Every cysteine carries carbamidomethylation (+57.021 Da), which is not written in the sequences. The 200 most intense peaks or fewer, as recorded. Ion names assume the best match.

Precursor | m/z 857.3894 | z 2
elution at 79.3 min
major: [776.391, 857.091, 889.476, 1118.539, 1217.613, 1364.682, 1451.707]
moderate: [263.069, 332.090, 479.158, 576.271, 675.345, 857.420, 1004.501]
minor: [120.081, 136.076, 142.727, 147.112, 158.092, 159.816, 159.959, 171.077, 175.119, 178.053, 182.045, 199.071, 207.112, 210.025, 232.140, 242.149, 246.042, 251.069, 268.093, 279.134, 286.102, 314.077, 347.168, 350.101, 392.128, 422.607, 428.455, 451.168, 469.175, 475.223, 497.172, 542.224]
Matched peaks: [(120.081, "immonium F"), (158.092, "y1-NH3"), (175.119, "y1"), (199.071, "b2-CH4SO"), (232.140, "y2"), (246.042, "b2-NH3"), (263.069, "b2"), (286.102, "b3-CH4SO"), (332.090, "b3-H2O"), (347.168, "y3"), (350.101, "b3"), (469.175, "a4"), (475.223, "y4"), (479.158, "b4-H2O"), (497.172, "b4"), (576.271, "y5"), (675.345, "y6"), (776.391, "y7"), (889.476, "y8"), (1004.501, "y9"), (1118.539, "y10"), (1217.613, "y11"), (1364.682, "y12"), (1451.707, "y13")]
First choice: N[Deamidated]M[Oxidation]SFVNDLTVTQDGR (confidence 99%)
PTMs: deamidation on N1 and oxidation on M2 | Chemical formula: C70H112N20O28S | Monoisotopic mass: 1712.7676 Da | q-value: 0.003 | Protein match: Adipocyte plasma membrane-associated protein (APMAP, Q9HDC9) | Position in protein: 196-210 | Organism: Homo sapiens | Neutral mass: 1712.764 Da

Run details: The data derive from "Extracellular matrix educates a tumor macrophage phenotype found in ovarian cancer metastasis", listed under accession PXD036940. The sample originates from Homo sapiens. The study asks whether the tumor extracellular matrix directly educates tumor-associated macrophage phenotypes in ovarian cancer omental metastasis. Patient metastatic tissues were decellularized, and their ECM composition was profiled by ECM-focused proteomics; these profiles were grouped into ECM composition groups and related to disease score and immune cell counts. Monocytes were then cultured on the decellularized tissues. Recorded for this sample: clinical group: ovarian cancer metastasis; extract: ECM enrichment, urea solubilization, trypsin digest. Proteins were cut into peptides with trypsin. The peptides were measured on Q Exactive.